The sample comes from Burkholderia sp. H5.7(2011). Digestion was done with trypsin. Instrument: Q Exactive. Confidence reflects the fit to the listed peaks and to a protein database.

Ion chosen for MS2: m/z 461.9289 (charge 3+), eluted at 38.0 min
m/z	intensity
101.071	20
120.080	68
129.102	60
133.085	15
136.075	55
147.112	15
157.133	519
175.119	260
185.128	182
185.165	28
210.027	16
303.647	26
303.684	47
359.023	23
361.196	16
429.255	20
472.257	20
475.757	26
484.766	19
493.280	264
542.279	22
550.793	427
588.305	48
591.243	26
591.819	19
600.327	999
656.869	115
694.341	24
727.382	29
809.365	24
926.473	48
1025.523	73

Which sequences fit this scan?
#1 ALVDQIRGQIDR - 99%

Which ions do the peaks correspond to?
imm(Q) 101.071, a2+ 157.133, y1+ 175.119, b2+ 185.128, y7++ 429.255, y8-NH3++ 484.766, y8++ 493.280, y9-NH3++ 542.279, y9++ 550.793, y5+ 588.305, y10-NH3++ 591.819, y10++ 600.327, y11++ 656.869, y6-NH3+ 727.382